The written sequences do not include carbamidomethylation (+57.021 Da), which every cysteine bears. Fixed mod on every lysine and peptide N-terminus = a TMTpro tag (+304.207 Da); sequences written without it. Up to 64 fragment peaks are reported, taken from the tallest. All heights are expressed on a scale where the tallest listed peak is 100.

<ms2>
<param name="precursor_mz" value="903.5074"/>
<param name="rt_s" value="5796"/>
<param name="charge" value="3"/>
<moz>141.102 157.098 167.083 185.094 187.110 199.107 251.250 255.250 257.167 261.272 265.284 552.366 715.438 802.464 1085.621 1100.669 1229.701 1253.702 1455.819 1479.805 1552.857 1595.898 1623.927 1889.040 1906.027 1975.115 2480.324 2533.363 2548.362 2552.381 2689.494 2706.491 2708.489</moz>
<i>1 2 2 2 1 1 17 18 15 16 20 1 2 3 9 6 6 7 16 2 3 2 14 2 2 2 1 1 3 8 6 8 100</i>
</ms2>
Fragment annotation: 552.366: y2 +TK, 715.438: y3 +Y, 802.464: y4 +S, 1085.621: y7 +PSV, 1253.702: y9 +PA, 1479.805: y11 +PE, 1100.669: b4, 1229.701: b5 +E, 1455.819: b7 +PE, 1552.857: b8 +P, 1889.040: b12-H2O, 2708.489: parent
Interpretation: KFTDEPEPAPSVSYTK (almost certain, 99%)
Molecular formula: C105[13C]21H197N21[15N]6O37
Calculated monoisotopic mass: 2707.4890 Da
Mass error: +4.2 ppm
Protein: Nucleolar protein 56 (Nop56, G3H451)
Organism: Cricetulus griseus
Precursor neutral mass: 2707.500 Da

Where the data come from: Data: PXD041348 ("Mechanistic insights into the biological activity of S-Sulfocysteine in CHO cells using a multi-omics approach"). Sample: Cricetulus griseus. Recorded for this sample: run type: fraction series; strain: CHO-K1 GS; material: cells; extract: tryptic peptides, high pH reversed-phase fraction; fraction: fraction 3. The sample was digested using trypsin. Measured on timsTOF Pro.